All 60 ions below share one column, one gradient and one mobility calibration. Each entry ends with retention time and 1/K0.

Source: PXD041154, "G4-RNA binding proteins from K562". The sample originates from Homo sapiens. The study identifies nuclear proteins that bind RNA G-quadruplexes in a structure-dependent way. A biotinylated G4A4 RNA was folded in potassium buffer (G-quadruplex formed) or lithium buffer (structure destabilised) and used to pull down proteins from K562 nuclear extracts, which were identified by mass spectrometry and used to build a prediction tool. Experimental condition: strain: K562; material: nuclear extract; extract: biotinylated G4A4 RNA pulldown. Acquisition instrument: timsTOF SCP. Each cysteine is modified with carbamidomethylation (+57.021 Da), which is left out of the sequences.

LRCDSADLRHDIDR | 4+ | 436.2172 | 14.6 min | 0.741
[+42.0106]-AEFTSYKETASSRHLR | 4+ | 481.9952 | 18.1 min | 0.743
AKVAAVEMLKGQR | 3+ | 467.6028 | 15.6 min | 0.794
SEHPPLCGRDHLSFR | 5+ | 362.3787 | 15.8 min | 0.713
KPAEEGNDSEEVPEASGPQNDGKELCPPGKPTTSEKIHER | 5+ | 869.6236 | 14.3 min | 1.029
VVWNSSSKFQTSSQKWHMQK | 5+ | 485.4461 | 18.7 min | 0.777
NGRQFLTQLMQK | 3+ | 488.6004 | 27.0 min | 0.770
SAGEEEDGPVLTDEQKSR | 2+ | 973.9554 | 14.2 min | 1.103
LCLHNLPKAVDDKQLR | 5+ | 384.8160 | 18.6 min | 0.725
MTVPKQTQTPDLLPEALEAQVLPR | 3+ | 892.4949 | 36.6 min | 1.023
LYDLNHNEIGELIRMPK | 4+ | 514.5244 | 31.9 min | 0.797
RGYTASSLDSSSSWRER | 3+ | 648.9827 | 16.8 min | 0.937
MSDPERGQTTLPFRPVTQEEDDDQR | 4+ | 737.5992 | 21.4 min | 0.952
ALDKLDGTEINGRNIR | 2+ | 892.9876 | 17.6 min | 1.117
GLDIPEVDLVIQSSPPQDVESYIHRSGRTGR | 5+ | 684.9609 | 35.8 min | 0.898
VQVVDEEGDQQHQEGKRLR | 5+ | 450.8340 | 10.9 min | 0.753
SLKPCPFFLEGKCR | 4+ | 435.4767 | 22.9 min | 0.782
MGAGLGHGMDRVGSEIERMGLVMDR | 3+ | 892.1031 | 32.4 min | 1.047
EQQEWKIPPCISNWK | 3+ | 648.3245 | 31.2 min | 0.822
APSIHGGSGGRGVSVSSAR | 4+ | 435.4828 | 10.7 min | 0.824
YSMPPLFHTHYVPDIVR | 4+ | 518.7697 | 31.1 min | 0.854
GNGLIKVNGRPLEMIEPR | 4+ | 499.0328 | 25.5 min | 0.823
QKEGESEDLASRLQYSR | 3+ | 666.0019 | 18.1 min | 0.927
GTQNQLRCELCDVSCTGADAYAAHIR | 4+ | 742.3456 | 28.2 min | 0.950
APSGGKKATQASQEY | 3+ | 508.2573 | 8.0 min | 0.707
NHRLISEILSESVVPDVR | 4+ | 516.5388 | 31.9 min | 0.844
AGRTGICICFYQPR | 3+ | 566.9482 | 25.7 min | 0.835
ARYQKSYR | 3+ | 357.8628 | 5.4 min | 0.691
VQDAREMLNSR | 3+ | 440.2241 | 15.7 min | 0.744
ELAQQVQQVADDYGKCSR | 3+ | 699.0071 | 26.0 min | 0.952
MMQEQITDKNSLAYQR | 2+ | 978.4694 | 18.5 min | 1.134
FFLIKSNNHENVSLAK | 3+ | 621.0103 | 21.9 min | 0.893
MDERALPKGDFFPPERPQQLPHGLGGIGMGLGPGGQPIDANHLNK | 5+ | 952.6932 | 30.0 min | 1.141
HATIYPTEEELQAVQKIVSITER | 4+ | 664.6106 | 40.4 min | 0.904
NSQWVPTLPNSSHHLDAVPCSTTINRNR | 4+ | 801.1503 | 23.3 min | 1.010
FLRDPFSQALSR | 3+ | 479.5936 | 28.0 min | 0.741
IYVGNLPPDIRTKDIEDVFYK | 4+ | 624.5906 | 32.8 min | 0.889
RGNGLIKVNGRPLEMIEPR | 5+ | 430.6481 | 22.7 min | 0.790
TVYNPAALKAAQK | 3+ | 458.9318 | 15.8 min | 0.787
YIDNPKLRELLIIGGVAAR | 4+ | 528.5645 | 33.9 min | 0.820
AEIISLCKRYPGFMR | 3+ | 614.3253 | 25.3 min | 0.850
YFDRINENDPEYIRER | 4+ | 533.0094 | 20.0 min | 0.801
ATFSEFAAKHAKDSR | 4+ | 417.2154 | 14.0 min | 0.730
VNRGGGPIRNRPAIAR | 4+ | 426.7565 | 9.1 min | 0.797
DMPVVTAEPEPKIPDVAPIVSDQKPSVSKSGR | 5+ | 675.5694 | 27.0 min | 1.006
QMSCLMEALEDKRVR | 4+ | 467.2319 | 26.6 min | 0.768
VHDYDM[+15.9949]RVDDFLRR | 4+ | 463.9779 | 20.8 min | 0.751
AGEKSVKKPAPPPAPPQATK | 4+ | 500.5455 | 8.7 min | 0.840
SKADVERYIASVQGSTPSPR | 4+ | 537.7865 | 23.6 min | 0.861
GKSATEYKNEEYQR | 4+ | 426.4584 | 8.8 min | 0.724
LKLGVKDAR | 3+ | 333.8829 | 10.7 min | 0.705
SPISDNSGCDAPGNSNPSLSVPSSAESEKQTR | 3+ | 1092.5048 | 18.4 min | 1.027
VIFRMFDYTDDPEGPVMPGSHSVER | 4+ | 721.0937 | 32.0 min | 0.972
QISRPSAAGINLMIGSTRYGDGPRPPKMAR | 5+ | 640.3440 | 24.2 min | 0.936
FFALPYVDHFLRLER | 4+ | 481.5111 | 41.6 min | 0.780
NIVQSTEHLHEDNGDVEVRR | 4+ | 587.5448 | 16.1 min | 0.870
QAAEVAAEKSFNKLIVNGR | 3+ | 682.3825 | 24.7 min | 0.955
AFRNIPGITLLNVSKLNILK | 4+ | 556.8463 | 38.1 min | 0.856
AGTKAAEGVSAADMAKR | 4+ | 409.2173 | 11.5 min | 0.773
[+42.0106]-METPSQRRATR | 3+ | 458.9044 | 9.8 min | 0.754